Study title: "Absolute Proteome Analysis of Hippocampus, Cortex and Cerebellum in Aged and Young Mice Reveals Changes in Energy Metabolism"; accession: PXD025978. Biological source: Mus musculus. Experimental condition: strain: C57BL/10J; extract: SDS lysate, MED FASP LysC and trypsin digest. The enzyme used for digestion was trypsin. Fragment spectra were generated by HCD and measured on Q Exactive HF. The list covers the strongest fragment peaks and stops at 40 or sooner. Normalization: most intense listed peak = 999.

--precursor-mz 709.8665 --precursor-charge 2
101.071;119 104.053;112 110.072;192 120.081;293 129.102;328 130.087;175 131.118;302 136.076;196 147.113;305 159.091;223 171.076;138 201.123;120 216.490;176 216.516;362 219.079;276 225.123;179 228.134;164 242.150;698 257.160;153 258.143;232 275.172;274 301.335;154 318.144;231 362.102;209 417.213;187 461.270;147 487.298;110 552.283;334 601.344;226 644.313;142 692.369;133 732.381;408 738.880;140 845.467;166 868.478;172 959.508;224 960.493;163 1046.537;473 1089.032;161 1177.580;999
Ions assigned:
mz,ion
487.298,y4
601.344,y5 +N
732.381,y6 +M
845.467,y7 +L
959.508,y8 +N
1046.537,y9 +S
1177.580,y10 +M
242.150,b2 +IQ
644.313,b11++
225.123,b2-NH3
101.071,immonium Q
104.053,immonium M
Candidate: IQMSNLMNQARL (99%)
Calculated mass: 1417.7170 Da
Mass error: +1.0 ppm
Cleavages seen: 8 of 11
Order taken from the database: I1-Q2, Q9-R11